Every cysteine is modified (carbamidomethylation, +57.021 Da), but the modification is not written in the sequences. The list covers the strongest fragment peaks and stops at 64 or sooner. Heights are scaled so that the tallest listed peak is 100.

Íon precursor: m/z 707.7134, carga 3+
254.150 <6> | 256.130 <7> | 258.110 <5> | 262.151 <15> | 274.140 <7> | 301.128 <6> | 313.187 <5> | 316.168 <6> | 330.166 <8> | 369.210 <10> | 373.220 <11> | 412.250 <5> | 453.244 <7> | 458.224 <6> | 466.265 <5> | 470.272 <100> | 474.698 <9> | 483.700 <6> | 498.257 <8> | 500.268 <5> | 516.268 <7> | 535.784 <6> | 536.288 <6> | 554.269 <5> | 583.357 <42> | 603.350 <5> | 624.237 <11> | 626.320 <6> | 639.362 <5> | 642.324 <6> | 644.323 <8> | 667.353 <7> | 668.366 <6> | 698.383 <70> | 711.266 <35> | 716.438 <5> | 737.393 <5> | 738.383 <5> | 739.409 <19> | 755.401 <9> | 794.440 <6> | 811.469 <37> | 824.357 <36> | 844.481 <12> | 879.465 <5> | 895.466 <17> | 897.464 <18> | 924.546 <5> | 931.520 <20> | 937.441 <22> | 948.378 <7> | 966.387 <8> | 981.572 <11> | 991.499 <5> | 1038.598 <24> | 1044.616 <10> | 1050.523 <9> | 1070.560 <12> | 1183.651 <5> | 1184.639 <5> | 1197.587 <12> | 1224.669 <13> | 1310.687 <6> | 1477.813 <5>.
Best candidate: SVSLEQPGVWGGLIDLPPTR - 99%
Modified residues: none
Chemical formula: C96H153N25O29
Cleavages seen: 12 of 19
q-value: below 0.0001
Protein's organism: Myxococcus xanthus
Order taken from the database: S1-S3, L4-E5, P7-V9, P18-R20
Assigned peaks: y4 (470.272) | y6 (698.383) | y5 (583.357) | y7 (811.469) | y10 (1038.598) | y14²⁺ (739.409) | b9 (897.464) | y11 (1224.669) | b12 (1197.587) | y9 (981.572) | y3 (373.220) | b4-H2O (369.210) | b5-H2O (498.257) | b6 (644.323) | internal-SLE (330.166) | b5 (516.268) | b3-H2O (256.130) | y4-NH3 (453.244) | b3 (274.140) | internal-PGV (254.150) | internal-SLEQ (458.224) | b13 (1310.687) | internal-WGG (301.128) | y7-NH3 (794.440) | b6-H2O (626.320) | internal-PGVWGG (554.269) | b9-H2O (879.465) | internal-EQ (258.110) | y14 (1477.813) | y8 (924.546)

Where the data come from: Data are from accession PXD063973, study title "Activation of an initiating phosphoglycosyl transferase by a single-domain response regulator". Organism of origin: Myxococcus xanthus DK 1622. Conditions of this sample: strain: DK1622 background; material: cells. Digestion was done with trypsin. Measured on Orbitrap Exploris 480 (HCD).